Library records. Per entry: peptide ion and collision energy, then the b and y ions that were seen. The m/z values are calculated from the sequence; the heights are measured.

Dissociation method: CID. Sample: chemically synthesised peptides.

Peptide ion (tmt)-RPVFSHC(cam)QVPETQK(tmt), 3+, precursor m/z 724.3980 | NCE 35
376.276 5 y1
386.271 2 b1
416.242 8 y5(2+)
477.280 4 b6(2+)
504.334 3 y2
557.295 9 b7(2+)
582.393 1 b3
605.382 10 y3
621.324 61 b8(2+)
670.858 100 b9(2+)
678.351 1 y9(2+)
734.425 2 y4
783.906 8 b11(2+)
795.401 2 y11(2+)
816.493 1 b5
831.477 71 y5
834.430 4 b12(2+)
930.546 5 y6
953.552 4 b6
1058.604 1 y7
1218.635 1 y8
1340.709 3 b9

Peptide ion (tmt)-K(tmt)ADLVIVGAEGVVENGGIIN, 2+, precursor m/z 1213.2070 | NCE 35
587.315 8 y6
658.465 4 b2
716.357 3 y7
727.953 17 b10(2+)
756.464 34 b11(2+)
773.492 39 b3
805.998 38 b12(2+)
815.426 3 y8
855.532 29 b13(2+)
886.576 11 b4
914.494 1 y9
971.516 3 y10
977.075 48 b15(2+)
985.645 42 b5
1005.585 20 b16(2+)
1034.096 65 b17(2+)
1090.638 100 b18(2+)
1098.729 50 b6
1100.558 4 y11
1147.180 80 b19(2+)
1171.595 5 y12
1197.797 40 b7
1254.819 11 b8
1325.856 18 b9
1327.685 3 y14
1440.769 1 y15
1454.898 29 b10
1511.920 8 b11
1610.988 29 b12
1710.057 23 b13
1838.986 11 y19
1953.142 1 b15

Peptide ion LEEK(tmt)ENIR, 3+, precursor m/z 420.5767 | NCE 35
175.119 2 y1
243.134 16 b2
266.148 3 y4(2+)
288.203 2 y2
365.221 9 b4(2+)
372.177 3 b3
402.246 8 y3
444.777 13 y5(2+)
486.764 2 b6(2+)
509.298 100 y6(2+)
531.289 8 y4
543.306 2 b7(2+)
573.819 20 y7(2+)

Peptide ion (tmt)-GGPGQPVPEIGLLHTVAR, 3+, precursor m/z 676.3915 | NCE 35
292.169 1 y5(2+)
344.213 5 b2
345.224 3 y3
446.272 6 y4
490.306 7 y9(2+)
498.287 8 b4
554.827 1 y10(2+)
583.331 15 y5
603.354 2 y11(2+)
626.346 100 b5
652.888 2 y12(2+)
696.415 8 y6
701.414 6 y13(2+)
723.399 1 b6
791.451 6 b14(2+)
809.499 4 y7
822.467 61 b7
841.975 3 b15(2+)
842.481 3 y16(2+)
866.521 16 y8
891.509 1 b16(2+)
927.028 5 b17(2+)
979.605 4 y9
1048.562 4 b9
1108.647 2 y10
1161.646 1 b10
1205.700 63 y11
1218.668 2 b11

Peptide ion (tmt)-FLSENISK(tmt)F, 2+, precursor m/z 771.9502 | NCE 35
377.239 28 b1
490.323 24 b2
523.344 12 y2
577.355 12 b3
583.835 6 y8(2+)
610.376 36 y3
689.411 100 b8(2+)
706.397 23 b4
723.460 15 y4
820.440 27 b5
837.503 28 y5
933.524 23 b6
966.546 15 y6
1020.556 10 b7
1053.578 45 y7
1166.662 32 y8

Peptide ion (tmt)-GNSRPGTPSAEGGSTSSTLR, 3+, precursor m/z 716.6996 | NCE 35
287.192 7 b1
288.203 5 y2
322.688 12 b4(2+)
371.214 7 b5(2+)
376.201 24 y7(2+)
389.251 2 y3
399.725 7 b6(2+)
401.235 10 b2
433.222 10 y9(2+)
450.248 19 b7(2+)
476.283 7 y4
488.267 10 b3
498.775 7 b8(2+)
533.262 5 y11(2+)
542.291 26 b9(2+)
563.315 26 y5
577.809 17 b10(2+)
625.305 33 y13(2+)
642.331 79 b11(2+)
644.368 21 b4
664.362 36 y6
670.841 36 b12(2+)
675.828 19 y14(2+)
699.352 100 b13(2+)
742.868 10 b14(2+)
751.394 19 y7
752.866 5 y16(2+)
793.392 12 b15(2+)
798.442 5 b6
808.416 17 y8
830.916 7 y17(2+)
836.908 7 b16(2+)
865.437 74 y9
874.432 36 y18(2+)
880.424 17 b17(2+)
899.490 12 b7
930.948 52 b18(2+)
987.490 52 b19(2+)
994.480 17 y10
996.542 95 b8
1065.517 14 y11
1083.574 2 b9
1152.549 5 y12
1249.602 24 y13
1504.724 10 y16

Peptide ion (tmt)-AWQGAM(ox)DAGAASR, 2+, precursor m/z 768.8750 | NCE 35
301.207 10 b1
333.188 1 y3
404.225 1 y4
461.247 4 y5
461.706 1 y10(2+)
487.287 12 b2
532.284 100 y6
615.345 18 b3
618.775 2 y12(2+)
647.311 3 y7
672.367 4 b4
743.404 8 b5
794.346 2 y8
865.383 2 y9
890.439 3 b6
922.405 12 y10
1005.466 58 b7
1050.463 6 y11
1076.503 4 b8
1133.525 1 b9
1204.562 4 b10
1236.543 12 y12
1275.599 4 b11
1362.631 5 b12